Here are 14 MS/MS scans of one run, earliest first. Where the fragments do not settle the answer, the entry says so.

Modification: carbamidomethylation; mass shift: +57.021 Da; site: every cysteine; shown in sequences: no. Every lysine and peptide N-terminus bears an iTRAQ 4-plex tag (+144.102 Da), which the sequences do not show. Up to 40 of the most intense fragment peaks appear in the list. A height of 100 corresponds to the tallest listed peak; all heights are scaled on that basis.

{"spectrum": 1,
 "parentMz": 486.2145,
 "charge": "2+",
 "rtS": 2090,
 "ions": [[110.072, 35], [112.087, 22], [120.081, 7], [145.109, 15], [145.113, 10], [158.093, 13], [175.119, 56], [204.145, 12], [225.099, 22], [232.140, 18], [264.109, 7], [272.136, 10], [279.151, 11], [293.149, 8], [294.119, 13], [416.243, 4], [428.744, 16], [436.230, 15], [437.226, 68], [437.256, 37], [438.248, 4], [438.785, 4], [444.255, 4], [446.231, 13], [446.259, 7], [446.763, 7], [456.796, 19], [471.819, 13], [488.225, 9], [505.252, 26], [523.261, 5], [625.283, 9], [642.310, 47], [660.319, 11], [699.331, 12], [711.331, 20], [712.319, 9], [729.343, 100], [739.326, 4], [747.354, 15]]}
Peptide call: no reliable match
Observed mass: 970.414 Da

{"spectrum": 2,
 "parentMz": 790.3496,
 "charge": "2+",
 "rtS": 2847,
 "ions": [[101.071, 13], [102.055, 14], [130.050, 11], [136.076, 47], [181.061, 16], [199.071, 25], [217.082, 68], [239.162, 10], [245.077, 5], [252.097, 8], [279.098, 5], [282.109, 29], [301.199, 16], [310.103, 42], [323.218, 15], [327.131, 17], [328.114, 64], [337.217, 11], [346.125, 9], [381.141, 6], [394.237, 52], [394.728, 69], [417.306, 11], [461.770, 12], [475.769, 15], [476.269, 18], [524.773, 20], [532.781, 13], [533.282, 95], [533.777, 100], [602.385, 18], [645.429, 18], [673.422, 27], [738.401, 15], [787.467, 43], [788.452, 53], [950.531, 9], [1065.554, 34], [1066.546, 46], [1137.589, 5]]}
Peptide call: no confident match
Observed mass: 1578.685 Da

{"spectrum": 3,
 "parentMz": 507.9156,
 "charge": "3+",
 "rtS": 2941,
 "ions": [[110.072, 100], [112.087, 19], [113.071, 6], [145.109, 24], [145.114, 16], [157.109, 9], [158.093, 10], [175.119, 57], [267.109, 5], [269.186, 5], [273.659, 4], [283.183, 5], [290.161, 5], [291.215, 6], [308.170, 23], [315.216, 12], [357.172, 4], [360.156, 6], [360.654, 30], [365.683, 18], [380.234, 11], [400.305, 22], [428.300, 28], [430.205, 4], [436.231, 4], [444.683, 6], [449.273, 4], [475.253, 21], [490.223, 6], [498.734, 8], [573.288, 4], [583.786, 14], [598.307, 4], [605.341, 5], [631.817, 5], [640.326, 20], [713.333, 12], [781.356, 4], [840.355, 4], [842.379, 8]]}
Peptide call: LGIHEDS[+79.9663]TNRR
Certainty: 0.80
Close rivals: LGIHEDST[+79.9663]NRR, probability 0.20
The peaks do not settle the modification site.
From protein: Heat shock protein HSP 90-beta (Hsp90ab1, P11499)
Protein positions: 439-449
Observed mass: 1520.725 Da
What each peak is, taking the likeliest candidate: imm(H) = 110.07 | imm(R-NH3) = 112.09 | tag ion = 145.11 | y1-H2O = 157.11 | y1-NH3 = 158.09 | y1 = 175.12 | int. HE = 267.11 | y4 2+ = 273.66 | b4 2+ = 283.18 | y5-H3PO4 2+ = 308.17 | b2 = 315.22 | y6-H3PO4 2+ = 365.68 | a3 = 400.31 | b3 = 428.30 | y7-H3PO4 2+ = 430.21 | precursor-H3PO4 3+ = 475.25 | y8-H3PO4 2+ = 498.73 | y10-H3PO4 2+ = 583.79

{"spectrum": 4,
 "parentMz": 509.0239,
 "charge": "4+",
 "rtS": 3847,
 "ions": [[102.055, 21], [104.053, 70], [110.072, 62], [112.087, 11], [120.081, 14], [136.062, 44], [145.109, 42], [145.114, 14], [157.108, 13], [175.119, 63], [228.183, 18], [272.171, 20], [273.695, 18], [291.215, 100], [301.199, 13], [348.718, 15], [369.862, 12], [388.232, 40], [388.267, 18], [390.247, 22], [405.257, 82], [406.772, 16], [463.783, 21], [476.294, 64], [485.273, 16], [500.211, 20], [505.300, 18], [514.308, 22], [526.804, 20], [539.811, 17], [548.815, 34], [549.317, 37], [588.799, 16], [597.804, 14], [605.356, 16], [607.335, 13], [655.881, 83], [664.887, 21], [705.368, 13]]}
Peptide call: no reliable match
Observed mass: 2032.066 Da

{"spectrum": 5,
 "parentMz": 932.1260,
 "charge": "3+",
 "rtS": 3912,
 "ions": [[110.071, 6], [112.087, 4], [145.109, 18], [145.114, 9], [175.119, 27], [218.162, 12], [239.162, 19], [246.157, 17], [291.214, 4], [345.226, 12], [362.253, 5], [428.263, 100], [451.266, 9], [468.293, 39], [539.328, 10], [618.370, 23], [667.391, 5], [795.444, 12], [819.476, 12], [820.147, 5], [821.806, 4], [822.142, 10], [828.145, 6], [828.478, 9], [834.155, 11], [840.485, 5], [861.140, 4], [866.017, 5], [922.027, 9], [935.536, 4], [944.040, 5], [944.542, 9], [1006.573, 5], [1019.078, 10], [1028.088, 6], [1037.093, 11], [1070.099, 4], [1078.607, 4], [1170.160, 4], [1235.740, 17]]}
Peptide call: none found
Observed mass: 2793.356 Da

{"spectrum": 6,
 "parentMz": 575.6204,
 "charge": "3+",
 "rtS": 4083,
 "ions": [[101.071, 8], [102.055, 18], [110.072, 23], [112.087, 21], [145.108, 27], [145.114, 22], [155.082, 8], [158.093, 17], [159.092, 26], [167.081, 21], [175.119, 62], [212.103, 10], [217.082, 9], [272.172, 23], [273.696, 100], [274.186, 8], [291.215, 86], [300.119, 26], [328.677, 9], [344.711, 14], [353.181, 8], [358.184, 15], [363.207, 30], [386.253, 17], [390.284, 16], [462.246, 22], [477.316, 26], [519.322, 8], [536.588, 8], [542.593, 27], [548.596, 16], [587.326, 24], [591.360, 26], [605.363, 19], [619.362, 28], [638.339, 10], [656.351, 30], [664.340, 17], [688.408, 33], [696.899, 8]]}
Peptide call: no reliable match
Observed mass: 1723.839 Da

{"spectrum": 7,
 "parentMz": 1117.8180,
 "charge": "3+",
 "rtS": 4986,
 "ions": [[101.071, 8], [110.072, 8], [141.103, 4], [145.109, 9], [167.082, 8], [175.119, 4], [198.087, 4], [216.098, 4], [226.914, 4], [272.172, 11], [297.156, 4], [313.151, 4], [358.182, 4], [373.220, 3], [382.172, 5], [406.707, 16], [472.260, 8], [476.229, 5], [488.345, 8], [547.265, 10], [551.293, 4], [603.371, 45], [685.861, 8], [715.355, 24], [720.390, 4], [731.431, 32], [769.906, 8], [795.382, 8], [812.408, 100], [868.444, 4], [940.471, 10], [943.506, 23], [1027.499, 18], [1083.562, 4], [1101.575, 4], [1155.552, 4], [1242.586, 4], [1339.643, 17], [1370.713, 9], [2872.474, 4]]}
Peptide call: no confident match
Observed mass: 3350.432 Da

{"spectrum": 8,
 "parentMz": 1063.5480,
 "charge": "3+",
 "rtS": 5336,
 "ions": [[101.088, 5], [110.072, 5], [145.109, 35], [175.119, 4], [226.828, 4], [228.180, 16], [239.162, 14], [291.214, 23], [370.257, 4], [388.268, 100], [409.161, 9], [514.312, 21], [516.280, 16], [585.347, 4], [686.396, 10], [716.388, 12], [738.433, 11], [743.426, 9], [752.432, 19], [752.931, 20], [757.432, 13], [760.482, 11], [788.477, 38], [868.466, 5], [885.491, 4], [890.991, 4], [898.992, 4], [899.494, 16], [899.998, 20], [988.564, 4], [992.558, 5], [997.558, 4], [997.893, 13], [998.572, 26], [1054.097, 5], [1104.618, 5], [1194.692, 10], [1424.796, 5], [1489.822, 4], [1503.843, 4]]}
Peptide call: no reliable match
Observed mass: 3187.622 Da

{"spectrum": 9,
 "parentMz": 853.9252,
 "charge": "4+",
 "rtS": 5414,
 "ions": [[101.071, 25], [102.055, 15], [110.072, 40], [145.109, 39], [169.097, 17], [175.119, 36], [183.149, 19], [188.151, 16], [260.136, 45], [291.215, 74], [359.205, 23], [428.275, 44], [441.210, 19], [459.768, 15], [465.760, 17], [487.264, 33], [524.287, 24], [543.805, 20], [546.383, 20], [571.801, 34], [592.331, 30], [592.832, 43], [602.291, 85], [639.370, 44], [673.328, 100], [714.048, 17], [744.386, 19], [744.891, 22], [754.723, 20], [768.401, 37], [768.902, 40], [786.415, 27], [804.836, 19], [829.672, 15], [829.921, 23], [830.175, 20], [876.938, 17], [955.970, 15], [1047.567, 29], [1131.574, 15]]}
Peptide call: no confident match
Observed mass: 3411.672 Da

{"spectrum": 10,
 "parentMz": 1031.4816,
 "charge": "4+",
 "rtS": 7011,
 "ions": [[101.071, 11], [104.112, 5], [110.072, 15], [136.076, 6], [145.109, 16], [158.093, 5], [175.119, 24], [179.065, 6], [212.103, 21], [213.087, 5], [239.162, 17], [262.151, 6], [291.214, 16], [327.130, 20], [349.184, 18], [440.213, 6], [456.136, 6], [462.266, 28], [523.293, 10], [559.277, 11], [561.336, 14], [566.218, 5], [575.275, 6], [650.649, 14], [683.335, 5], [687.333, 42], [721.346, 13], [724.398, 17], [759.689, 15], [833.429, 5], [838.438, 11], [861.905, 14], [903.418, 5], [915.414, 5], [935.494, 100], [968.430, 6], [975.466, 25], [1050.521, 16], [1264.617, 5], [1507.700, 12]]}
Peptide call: not identified
Observed mass: 4121.897 Da

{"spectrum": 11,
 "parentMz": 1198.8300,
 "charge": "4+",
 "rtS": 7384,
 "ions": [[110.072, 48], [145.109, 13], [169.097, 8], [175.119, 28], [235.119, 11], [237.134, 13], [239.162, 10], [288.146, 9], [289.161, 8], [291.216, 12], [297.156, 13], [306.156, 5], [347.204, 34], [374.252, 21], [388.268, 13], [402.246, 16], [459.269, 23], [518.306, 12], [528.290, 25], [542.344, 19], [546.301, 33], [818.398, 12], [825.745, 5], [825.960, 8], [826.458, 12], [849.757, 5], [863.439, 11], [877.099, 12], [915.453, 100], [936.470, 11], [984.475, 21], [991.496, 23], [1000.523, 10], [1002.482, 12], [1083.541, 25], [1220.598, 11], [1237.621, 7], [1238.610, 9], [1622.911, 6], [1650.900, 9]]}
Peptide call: unassigned
Observed mass: 4791.291 Da

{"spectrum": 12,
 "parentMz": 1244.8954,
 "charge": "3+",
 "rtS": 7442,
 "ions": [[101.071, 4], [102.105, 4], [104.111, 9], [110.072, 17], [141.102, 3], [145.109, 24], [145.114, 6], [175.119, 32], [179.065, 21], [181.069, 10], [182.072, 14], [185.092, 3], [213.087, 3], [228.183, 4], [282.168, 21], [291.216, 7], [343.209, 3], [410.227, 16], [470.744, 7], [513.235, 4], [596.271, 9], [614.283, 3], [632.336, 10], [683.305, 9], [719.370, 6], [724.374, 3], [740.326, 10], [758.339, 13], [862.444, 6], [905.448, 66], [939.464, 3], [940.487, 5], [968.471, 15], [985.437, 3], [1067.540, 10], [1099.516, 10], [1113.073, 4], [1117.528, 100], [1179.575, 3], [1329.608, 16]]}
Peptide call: no peptide assigned
Observed mass: 3731.664 Da

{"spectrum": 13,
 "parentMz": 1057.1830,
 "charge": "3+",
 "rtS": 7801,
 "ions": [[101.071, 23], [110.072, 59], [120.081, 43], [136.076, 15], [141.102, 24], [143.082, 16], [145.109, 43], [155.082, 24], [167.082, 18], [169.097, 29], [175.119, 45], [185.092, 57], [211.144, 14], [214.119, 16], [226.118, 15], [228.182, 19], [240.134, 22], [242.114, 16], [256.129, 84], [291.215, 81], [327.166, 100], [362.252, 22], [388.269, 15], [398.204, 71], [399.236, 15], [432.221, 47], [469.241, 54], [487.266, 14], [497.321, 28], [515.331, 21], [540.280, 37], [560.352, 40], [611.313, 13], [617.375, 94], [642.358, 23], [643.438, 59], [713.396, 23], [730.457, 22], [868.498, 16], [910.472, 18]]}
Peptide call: unknown
Observed mass: 3168.527 Da

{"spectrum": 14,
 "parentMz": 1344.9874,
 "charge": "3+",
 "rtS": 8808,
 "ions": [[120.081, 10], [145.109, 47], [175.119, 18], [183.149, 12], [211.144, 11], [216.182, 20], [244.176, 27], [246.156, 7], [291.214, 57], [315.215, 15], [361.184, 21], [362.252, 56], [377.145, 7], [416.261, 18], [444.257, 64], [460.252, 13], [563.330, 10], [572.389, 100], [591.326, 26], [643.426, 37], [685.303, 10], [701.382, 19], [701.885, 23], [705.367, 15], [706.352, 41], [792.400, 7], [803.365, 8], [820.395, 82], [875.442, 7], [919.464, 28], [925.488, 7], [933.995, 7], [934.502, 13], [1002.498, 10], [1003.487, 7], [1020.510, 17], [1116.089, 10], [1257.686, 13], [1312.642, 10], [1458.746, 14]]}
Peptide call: not identified
Observed mass: 4031.940 Da

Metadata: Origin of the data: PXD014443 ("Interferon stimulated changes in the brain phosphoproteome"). Species of origin: Mus musculus. Sample conditions: material: primary astrocytes; extract: singly phosphorylated peptides; fraction: 2. Digestion: trypsin. Instrument: Q Exactive.